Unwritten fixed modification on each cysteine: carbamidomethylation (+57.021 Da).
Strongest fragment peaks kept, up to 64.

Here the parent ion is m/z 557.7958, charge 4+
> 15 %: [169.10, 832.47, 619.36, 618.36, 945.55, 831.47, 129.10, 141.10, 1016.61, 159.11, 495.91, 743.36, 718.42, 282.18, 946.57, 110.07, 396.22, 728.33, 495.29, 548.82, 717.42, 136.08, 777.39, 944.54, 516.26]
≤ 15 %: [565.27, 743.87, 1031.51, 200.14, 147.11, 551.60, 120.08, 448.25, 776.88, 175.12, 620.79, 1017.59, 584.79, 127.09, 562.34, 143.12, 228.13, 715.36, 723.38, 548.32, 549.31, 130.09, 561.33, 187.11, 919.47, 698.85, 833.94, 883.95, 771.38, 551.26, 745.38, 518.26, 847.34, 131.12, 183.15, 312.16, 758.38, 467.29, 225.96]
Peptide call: KYVATLGVEVHPLM[Oxidation]FHTNR
P(correct): 0.90
Modifications: oxidation on M14 | Chemical formula: C101H158N28O27S | Calculated monoisotopic mass: 2227.1572 Da | Precursor error: -1.4 ppm | Backbone bonds with an ion: 7 of 18 | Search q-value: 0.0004
Peak annotations: 110.07 is immonium H, 120.08 is immonium F, 136.08 is immonium Y, 175.12 is y1, 312.16 is y7^3+, 516.26 is y8^2+, 518.26 is y13^3+, 584.79 is y9^2+, 776.88 is y13^2+, 883.95 is y15^2+, 919.47 is y16^2+, 1031.51 is y8

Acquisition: Sampled organism(s): Scophthalmus maximus. Recorded for this sample: material: liver lipid droplets; time: 48 hours post-injection; treatment: PBS injection (control). Enzyme used for proteolysis: trypsin. MS instrument: Q Exactive HF | fragmentation: HCD.